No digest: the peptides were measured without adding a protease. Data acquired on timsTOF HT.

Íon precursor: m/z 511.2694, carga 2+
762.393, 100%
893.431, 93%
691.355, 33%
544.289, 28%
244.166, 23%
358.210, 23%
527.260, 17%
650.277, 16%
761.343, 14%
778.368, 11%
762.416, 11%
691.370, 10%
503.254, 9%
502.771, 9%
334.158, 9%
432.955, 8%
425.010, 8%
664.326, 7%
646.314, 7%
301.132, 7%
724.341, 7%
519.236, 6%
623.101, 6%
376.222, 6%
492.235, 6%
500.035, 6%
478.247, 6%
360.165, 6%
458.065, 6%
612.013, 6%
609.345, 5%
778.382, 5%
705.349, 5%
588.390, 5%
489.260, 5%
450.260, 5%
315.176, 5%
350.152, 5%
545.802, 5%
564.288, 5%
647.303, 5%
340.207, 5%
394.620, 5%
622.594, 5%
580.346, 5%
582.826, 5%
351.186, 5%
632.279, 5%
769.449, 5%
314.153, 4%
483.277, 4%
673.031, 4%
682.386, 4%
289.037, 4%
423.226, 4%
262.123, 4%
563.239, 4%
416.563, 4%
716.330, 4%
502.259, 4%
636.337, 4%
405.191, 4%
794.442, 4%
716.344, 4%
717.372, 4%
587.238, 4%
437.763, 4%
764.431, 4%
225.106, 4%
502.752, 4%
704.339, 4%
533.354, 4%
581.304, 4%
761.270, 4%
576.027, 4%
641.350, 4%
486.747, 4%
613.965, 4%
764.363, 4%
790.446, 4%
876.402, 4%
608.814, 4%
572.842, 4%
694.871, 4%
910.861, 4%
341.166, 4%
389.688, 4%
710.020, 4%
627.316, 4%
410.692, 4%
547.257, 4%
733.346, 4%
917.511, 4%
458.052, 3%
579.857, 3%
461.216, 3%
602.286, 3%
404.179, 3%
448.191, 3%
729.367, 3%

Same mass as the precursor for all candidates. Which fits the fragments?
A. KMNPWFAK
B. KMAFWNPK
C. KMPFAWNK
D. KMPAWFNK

B (KMAFWNPK). Ion matches (b and y): 2 for A, 10 for B, 2 for C and 2 for D.

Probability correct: 99%
Peak identities: y6 at 762.393; y7 at 893.431; y5 at 691.355; y4 at 544.289; y2 at 244.166; y3 at 358.210; y4-NH3 at 527.260; b6-NH3 at 761.343; b6 at 778.368; b5 at 664.326; b5-H2O at 646.314; internal-WN at 301.132; internal-AFWN at 519.236; b4 at 478.247; internal-MAF at 350.152; b5-NH3 at 647.303; b3-NH3 at 314.153; prec-H2O++ at 502.259; internal-AFW at 405.191; prec-NH3++ at 502.752; y7-NH3 at 876.402; b6++ at 389.688; b4-NH3 at 461.216